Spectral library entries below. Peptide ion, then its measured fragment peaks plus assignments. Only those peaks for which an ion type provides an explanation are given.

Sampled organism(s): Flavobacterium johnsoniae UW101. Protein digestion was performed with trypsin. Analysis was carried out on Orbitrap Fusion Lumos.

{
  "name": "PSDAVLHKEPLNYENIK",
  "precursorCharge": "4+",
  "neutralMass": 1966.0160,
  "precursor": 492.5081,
  "mzs": [157.10, 185.09, 203.06, 244.09, 250.12, 251.15, 260.19, 266.16, 274.10, 278.11, 293.11, 300.12, 343.16, 357.21, 358.86, 371.15, 373.17, 374.24, 395.20, 407.15, 424.73, 442.23, 452.21, 470.22, 480.25, 485.27, 489.25, 503.28, 508.28, 520.24, 521.20, 537.78, 583.30, 594.32, 666.34, 692.86, 720.36, 763.35, 780.38, 959.49, 977.50, 990.52, 1119.56],
  "intensities": [13, 13, 9, 12, 9, 11, 16, 10, 20, 7, 10, 25, 10, 15, 19, 50, 13, 38, 7, 36, 8, 16, 7, 32, 9, 28, 45, 48, 11, 14, 7, 20, 9, 32, 100, 14, 16, 18, 67, 9, 18, 15, 8],
  "label": ["a2+", "b2+", "int. SD", "int. EN", "int. NY-CO", "int. LH", "y2+", "int. HK", "int. SDA", "int. NY", "int. YE", "b3+", "a4+", "y3-NH3+", "b10+++", "b4+", "int. SDAV", "y3+", "int. HKE", "int. NYE", "b8++", "a5+", "b5-H2O+", "b5+", "b9-H2O++", "y4-H2O+", "b9++", "y4+", "int. LHKE", "int. LNYE", "int. NYEN", "b10++", "b6+", "b11++", "y5+", "y11++", "b7+", "y6-NH3+", "y6+", "b9-H2O+", "b9+", "y8+", "y9+"]
}
Confidence in the match: 0.99

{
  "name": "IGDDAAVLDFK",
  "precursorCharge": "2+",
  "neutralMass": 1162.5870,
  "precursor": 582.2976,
  "mzs": [120.08, 129.10, 130.09, 143.12, 147.11, 171.11, 173.05, 187.07, 229.12, 231.06, 242.15, 258.11, 276.17, 286.14, 288.08, 294.18, 302.10, 328.19, 357.18, 359.12, 373.13, 383.15, 391.20, 399.22, 401.16, 409.21, 444.21, 454.19, 472.20, 504.28, 522.29, 543.24, 614.31, 621.36, 624.30, 642.31, 692.39, 763.43, 878.46, 993.48, 1032.49, 1050.50],
  "intensities": [11, 19, 8, 17, 22, 36, 4, 5, 4, 5, 7, 17, 8, 15, 18, 92, 15, 10, 16, 15, 20, 4, 4, 9, 12, 44, 6, 6, 14, 5, 55, 6, 3, 35, 4, 6, 40, 32, 24, 31, 7, 100],
  "label": ["immonium F", "y1-H2O+", "y1-NH3+", "a2+", "y1+", "b2+", "int. GD", "int. DA", "int. LD", "int. DD", "int. AAV", "int. DAA", "y2-H2O+", "b3+", "int. GDD", "y2+", "int. DDA", "int. VLD", "int. DAAV", "int. GDDA", "int. DDAA", "b4-H2O+", "y3-H2O+", "int. AVLD", "b4+", "y3+", "a5+", "b5-H2O+", "b5+", "y4-H2O+", "y4+", "b6+", "a7+", "y5+", "b7-H2O+", "b7+", "y6+", "y7+", "y8+", "y9+", "y10-H2O+", "y10+"]
}
Confidence in the match: 0.99

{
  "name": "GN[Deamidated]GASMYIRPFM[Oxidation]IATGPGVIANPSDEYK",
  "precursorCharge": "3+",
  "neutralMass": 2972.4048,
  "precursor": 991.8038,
  "mzs": [173.05, 212.10, 230.08, 254.15, 273.12, 282.11, 300.12, 301.11, 310.17, 392.16, 421.21, 429.16, 438.27, 439.22, 505.25, 548.26, 552.31, 554.24, 592.22, 641.27, 720.32, 738.33, 835.34, 852.37, 923.41, 951.43, 1036.49, 1135.56, 1192.58, 1278.59, 1289.63, 1346.65, 1447.70, 1462.71, 1500.72, 1684.78],
  "intensities": [8, 12, 20, 21, 11, 8, 15, 5, 26, 11, 18, 28, 5, 11, 5, 7, 6, 10, 12, 6, 12, 100, 6, 39, 50, 17, 42, 10, 9, 5, 21, 11, 9, 5, 4, 5],
  "label": ["b2+", "int. NP", "b3+", "int. PGV", "a4+", "int. PSD-H2O", "int. PSD", "b4+", "y2+", "int. PFM[Oxidation]", "y3-H2O+", "int. PSDE", "int. PGVIA", "y3+", "int. PFM[Oxidation]I", "int. RPFM[Oxidation]", "int. PGVIAN", "y4+", "int. PSDEY", "y5+", "y6-H2O+", "y6+", "y7-NH3+", "y7+", "y8+", "b9+", "y9+", "y10+", "y11+", "b12-CH4SO+", "y12+", "y13+", "y14+", "b14-CH4SO+", "y15-H2O+", "b16+"]
}
Confidence in the match: 0.90

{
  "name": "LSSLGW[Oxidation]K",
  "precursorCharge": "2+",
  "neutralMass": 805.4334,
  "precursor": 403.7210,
  "mzs": [129.10, 130.09, 147.11, 173.13, 183.11, 201.12, 240.13, 258.14, 270.14, 331.17, 345.17, 349.19, 373.18, 406.21, 519.29, 588.31, 606.32, 675.34, 693.35],
  "intensities": [23, 14, 25, 40, 7, 20, 4, 4, 17, 100, 8, 14, 5, 39, 15, 6, 31, 15, 48],
  "label": ["y1-H2O+", "y1-NH3+", "y1+", "a2+", "b2-H2O+", "b2+", "int. SLG-H2O", "int. SLG", "b3-H2O+", "y2-H2O+", "int. SSLG", "y2+", "int. LGW[Oxidation]", "y3+", "y4+", "y5-H2O+", "y5+", "y6-H2O+", "y6+"]
}
Confidence in the match: 0.90